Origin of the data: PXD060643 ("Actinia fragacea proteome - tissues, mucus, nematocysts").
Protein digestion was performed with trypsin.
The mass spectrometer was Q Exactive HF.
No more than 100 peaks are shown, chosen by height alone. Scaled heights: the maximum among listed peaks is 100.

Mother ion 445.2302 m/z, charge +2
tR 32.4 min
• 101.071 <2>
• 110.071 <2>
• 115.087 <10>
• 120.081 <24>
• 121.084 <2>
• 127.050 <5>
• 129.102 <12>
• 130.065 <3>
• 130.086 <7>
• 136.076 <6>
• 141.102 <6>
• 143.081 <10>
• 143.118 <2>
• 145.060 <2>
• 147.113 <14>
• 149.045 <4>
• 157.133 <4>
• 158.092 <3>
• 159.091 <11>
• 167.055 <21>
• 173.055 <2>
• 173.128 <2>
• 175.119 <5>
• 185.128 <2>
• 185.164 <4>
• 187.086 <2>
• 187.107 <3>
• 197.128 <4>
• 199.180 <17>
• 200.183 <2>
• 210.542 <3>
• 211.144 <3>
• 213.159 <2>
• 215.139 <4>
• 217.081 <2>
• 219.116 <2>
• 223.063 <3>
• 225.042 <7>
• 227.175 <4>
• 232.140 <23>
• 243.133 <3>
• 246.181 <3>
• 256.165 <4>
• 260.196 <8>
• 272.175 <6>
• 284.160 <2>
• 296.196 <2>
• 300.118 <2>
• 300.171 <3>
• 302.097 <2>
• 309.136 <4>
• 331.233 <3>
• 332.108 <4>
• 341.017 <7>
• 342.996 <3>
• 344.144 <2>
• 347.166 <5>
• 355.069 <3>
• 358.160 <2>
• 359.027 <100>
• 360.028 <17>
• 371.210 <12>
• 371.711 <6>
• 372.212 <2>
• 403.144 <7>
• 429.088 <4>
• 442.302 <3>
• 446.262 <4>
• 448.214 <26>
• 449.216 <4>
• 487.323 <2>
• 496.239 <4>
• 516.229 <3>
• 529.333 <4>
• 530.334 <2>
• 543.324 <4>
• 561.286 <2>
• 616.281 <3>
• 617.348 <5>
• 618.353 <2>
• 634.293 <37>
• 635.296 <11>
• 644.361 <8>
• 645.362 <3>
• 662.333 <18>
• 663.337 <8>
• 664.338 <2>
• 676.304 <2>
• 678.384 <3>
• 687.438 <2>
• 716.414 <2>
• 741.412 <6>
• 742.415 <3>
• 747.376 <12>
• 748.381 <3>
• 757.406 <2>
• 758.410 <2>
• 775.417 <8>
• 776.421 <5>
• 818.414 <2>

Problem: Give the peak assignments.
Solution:
y1 175.119
y2 232.140
y3 347.166
y4 448.214
y5 634.293
y6 747.376
y7 818.414
b2 143.081
b3 256.165
y1-NH3 158.092
y5-H2O 616.281
y5-NH3^2 309.136
a2 115.087
int(ALW) 371.210
W immonium 159.091
int(ALW) M+1 372.212
y4 M+1 449.216
y5 M+1 635.296
y6 M+1 748.381

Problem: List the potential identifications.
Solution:
- AALWTDGR: almost certain, 99%

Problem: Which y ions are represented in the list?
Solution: y1, y2, y3, y4, y5, y6 and y7.

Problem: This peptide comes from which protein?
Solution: Xaa-Pro aminopeptidase 1-like (LOC116306636, A0A6P8J514, Actinia tenebrosa), residues 137 to 144; it is shared, with other genes numbering 2.

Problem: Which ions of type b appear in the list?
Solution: b2 and b3.